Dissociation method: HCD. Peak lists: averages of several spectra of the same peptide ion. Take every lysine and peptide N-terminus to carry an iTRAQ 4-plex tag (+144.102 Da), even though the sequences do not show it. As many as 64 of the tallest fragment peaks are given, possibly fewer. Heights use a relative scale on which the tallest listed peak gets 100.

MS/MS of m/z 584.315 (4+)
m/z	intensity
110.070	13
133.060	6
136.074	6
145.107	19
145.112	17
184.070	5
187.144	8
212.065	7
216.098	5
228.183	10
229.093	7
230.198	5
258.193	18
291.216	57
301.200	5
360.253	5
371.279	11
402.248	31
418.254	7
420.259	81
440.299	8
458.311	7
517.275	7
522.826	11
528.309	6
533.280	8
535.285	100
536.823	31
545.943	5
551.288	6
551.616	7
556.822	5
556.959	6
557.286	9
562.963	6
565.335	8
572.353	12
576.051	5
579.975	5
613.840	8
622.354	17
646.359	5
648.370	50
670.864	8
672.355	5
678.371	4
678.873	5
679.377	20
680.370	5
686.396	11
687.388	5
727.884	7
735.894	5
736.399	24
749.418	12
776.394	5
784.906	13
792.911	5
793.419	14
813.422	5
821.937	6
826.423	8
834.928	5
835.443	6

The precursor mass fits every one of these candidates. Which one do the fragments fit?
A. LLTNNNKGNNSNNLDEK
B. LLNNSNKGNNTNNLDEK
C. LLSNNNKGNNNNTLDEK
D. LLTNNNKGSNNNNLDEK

The answer is C. Ion matches (b and y): 8 for A, 11 for B, 16 for C and 7 for D.

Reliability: 99%
Matched peaks:
| m/z | ion |
|---|---|
| 145.112 | whole tag |
| 216.098 | int NT |
| 229.093 | int NN |
| 230.198 | a1 |
| 258.193 | b1 |
| 291.216 | y1 |
| 371.279 | b2 |
| 402.248 | y2-H2O |
| 420.259 | y2 |
| 440.299 | b3-H2O |
| 458.311 | b3 |
| 517.275 | y3-H2O |
| 528.309 | b7-NH3++ |
| 535.285 | y3 |
| 536.823 | b7++ |
| 556.822 | b8-NH3++ |
| 565.335 | b8++ |
| 572.353 | b4 |
| 613.840 | b9-NH3++ |
| 622.354 | b9++ |
| 648.370 | y4 |
| 670.864 | b10-NH3++ |
| 679.377 | b10++ |
| 686.396 | b5 |
| 687.388 | b5 isotope |
| 727.884 | b11-NH3++ |
| 736.399 | b11++ |
| 749.418 | y5 |
| 784.906 | b12-NH3++ |
| 793.419 | b12++ |